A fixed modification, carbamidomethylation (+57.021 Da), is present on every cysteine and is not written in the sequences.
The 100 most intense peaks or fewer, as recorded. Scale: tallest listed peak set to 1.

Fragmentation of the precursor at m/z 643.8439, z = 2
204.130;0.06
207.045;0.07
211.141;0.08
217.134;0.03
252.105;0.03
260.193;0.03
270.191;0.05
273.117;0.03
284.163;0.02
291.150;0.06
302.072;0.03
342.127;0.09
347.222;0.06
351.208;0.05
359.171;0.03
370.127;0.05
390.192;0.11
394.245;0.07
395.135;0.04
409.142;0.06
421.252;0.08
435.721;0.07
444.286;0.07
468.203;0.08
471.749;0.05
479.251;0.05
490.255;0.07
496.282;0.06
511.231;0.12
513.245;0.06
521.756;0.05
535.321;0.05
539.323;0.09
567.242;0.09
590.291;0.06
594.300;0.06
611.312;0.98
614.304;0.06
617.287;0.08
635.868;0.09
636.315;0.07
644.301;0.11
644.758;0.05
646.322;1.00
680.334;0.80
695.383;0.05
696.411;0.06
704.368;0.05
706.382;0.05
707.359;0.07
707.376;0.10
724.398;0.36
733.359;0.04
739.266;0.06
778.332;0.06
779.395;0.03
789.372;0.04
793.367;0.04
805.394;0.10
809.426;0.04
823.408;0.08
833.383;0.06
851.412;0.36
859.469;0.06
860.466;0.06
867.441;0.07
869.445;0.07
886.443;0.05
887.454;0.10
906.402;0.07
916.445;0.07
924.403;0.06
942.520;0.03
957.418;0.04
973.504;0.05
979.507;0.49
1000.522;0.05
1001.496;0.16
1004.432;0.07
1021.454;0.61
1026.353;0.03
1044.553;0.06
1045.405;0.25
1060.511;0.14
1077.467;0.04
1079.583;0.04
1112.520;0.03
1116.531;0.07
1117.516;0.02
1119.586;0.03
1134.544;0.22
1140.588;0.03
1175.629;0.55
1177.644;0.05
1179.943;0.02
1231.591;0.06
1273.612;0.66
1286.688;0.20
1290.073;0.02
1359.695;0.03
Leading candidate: LLGHGNSGSIFGK
Match confidence: 0.90
Modified residues: none
Theoretical neutral mass: 1285.6779 Da
Matched intensity: 7%
Cleavages seen: 8 of 12
Organism: Mus musculus
Order not shown by the fragments: G3-H4, S7-S9
Annotated peaks: {"204.130": "y2", "351.208": "y3", "421.252": "b4", "521.756": "y11-H2O 2+", "695.383": "y7", "805.394": "b9-H2O", "809.426": "y8", "823.408": "b9", "1060.511": "y11", "1140.588": "b12", "1286.688": "prec"}

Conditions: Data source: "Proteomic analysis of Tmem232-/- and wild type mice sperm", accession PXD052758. The sample was prepared from Mus musculus. Digestion of the proteins employed trypsin. MS/MS acquired on timsTOF Pro. Fragment m/z values are singly charged equivalents where a charge could be assigned, and as recorded otherwise.